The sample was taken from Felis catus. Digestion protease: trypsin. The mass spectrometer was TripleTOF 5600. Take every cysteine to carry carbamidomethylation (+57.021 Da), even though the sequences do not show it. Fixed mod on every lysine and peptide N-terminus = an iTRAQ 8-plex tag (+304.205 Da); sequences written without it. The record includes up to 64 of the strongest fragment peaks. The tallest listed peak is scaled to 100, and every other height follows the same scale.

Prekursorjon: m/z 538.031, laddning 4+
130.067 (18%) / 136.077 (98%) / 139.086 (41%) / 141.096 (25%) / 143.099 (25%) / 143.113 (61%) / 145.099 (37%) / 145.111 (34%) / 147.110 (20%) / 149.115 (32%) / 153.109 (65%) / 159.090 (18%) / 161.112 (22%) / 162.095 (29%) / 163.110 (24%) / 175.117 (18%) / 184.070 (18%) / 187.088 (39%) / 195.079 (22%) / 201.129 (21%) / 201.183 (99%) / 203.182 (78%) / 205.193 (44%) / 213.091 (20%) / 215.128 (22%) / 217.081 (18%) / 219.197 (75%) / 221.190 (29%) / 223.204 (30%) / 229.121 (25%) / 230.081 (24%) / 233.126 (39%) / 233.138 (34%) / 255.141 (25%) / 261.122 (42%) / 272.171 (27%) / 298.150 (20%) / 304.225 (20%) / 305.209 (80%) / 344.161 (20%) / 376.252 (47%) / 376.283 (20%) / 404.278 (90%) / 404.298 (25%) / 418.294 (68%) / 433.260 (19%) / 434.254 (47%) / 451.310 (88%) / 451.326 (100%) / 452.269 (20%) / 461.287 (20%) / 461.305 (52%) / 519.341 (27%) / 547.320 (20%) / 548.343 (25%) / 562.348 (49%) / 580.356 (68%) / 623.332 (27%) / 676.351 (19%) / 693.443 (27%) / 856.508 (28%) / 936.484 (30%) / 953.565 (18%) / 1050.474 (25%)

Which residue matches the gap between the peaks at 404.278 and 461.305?
Difference 57.027, in line with glycine (G) (residue mass 57.021).

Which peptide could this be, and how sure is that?
VGSGDTNNFPYLEK
Certainty: 90%

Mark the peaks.
451.326 y1 | 580.356 y2 | 693.443 y3 | 856.508 y4 | 953.565 y5 | 404.278 b1 | 461.305 b2 | 548.343 b3 | 562.348 y2-H2O | 376.283 a1 | 136.077 imm(Y)

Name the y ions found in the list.
y1, y2, y3, y4 and y5.

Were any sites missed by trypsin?
No missed cleavages.

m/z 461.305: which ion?
What appears at m/z 461.305 is b2, namely the first 2 residues (VG), charge 1+.

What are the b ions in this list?
b1, b2 and b3.